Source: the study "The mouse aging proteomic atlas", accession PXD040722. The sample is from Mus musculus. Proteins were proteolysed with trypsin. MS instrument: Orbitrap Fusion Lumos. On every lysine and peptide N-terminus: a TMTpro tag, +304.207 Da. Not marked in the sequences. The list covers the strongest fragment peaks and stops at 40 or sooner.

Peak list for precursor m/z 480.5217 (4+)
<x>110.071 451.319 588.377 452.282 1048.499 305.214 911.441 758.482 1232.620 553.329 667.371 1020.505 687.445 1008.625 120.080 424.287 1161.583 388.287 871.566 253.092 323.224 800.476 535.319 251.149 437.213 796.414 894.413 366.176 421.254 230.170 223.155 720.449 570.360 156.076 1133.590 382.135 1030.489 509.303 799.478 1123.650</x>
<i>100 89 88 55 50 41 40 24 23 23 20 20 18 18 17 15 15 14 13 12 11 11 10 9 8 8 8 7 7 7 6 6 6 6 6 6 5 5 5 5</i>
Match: FTNEDHLAVHK
Certainty: confident
Modifications: only the fixed ones; Chemical formula: C74[13C]14H137N19[15N]4O24; Matched intensity: 92%; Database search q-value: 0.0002; Observed mass: 1918.058 Da; Residues whose order the peaks leave open: none
Matched peaks:
110.07: imm H
120.08: imm F
223.16: internal HL-CO
251.15: internal HL
253.09: internal DH
305.21: whole tag
366.18: internal DHL
382.14: internal EDH
421.25: internal HLAV
424.29: a1
437.21: internal DHLA
451.32: y1
452.28: b1
535.32: b2-H2O
553.33: b2
588.38: y2
667.37: b3
687.45: y3
758.48: y4
796.41: b4
871.57: y5
894.41: b5-NH3
911.44: b5
1008.63: y6
1020.51: a6
1030.49: b6-H2O
1048.50: b6
1123.65: y7
1133.59: a7
1161.58: b7
1232.62: b8